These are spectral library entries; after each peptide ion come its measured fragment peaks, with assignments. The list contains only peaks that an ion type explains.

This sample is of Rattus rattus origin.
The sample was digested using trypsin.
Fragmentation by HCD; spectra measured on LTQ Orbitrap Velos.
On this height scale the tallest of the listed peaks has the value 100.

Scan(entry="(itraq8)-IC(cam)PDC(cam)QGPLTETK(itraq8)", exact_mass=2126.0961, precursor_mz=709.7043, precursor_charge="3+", ions=[(101.071, 7, "imm. Q"), (133.043, 22, "imm. C(cam)"), (294.180, 9, "int. PLT-18"), (305.210, 23, "cleaved tag"), (312.191, 5, "int. PLT"), (346.118, 6, "int. C(cam)QG"), (373.117, 23, "int. C(cam)PD"), (390.298, 18, "a1"), (418.293, 100, "b1"), (451.314, 33, "y1"), (501.175, 5, "int. PDC(cam)Q"), (550.329, 22, "a2"), (552.362, 35, "y2"), (578.323, 65, "b2"), (663.392, 8, "y3-18"), (681.405, 14, "y3"), (782.453, 20, "y4"), (790.402, 23, "b4"), (922.434, 5, "a5"), (950.437, 5, "b5"), (992.590, 5, "y6"), (1078.486, 5, "b6"), (1135.513, 14, "b7")])
Posterior probability: 99%